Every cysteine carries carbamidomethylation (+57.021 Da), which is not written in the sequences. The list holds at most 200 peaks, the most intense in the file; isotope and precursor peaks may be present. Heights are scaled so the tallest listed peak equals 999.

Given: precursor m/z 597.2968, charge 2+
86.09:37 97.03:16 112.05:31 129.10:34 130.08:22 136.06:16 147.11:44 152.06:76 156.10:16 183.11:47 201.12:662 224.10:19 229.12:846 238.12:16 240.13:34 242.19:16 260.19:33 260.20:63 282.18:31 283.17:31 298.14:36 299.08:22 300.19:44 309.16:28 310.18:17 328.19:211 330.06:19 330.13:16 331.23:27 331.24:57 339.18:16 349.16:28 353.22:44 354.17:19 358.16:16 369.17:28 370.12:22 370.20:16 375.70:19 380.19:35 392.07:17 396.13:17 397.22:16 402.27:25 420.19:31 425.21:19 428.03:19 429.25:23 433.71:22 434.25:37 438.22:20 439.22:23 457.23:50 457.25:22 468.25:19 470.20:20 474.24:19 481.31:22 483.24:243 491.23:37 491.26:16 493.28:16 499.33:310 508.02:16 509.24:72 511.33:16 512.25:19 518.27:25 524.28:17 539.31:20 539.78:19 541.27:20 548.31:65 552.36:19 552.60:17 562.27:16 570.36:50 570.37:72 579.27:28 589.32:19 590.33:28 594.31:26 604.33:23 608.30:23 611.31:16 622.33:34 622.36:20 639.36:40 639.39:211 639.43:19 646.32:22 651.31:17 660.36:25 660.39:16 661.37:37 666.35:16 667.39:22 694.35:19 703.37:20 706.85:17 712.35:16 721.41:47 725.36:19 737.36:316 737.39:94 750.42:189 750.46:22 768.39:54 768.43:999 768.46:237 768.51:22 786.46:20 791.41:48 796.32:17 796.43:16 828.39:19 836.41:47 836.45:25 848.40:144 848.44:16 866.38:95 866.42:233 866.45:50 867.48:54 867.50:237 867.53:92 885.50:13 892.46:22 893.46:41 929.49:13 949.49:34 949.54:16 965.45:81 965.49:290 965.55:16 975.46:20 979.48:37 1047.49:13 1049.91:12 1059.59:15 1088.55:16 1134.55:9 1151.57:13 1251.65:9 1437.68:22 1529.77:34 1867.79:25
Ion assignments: y8-H3PO4 768.43, b2 229.12, a2 201.12, y7 737.36, y5 499.33, y9 965.49, y9^2 483.24, y9-H3PO4 867.50, y8 866.42, y7-H3PO4 639.39, b3 328.19, y8-H2O 848.40, parent-H3PO4^2 548.31, y2 260.20, y3 331.24, b4 457.23, y6 570.36, b9-H3PO4 836.41, a3 300.19, internal PAAL 353.22, y9-H3PO4^2 434.25, internal APA 240.13, b10-H3PO4 949.49, y4 402.27, b4-H2O 439.22, y8^2 433.71, y9-H2O^2 474.24, y10^2 539.78, b7-H3PO4 694.35, b3-H2O 310.18, y2-H2O 242.19, b10 1047.49
Best match: DLVES[+79.9663]APAALK
Confidence: 99%
Calculated mass: 1192.5741 Da
Mass error: +4.2 ppm
Organism: Escherichia coli

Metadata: The biological source of the sample is Escherichia coli. Sample conditions: extract: phosphopeptide enrichment. enzyme=trypsin. Data were collected on TripleTOF 5600.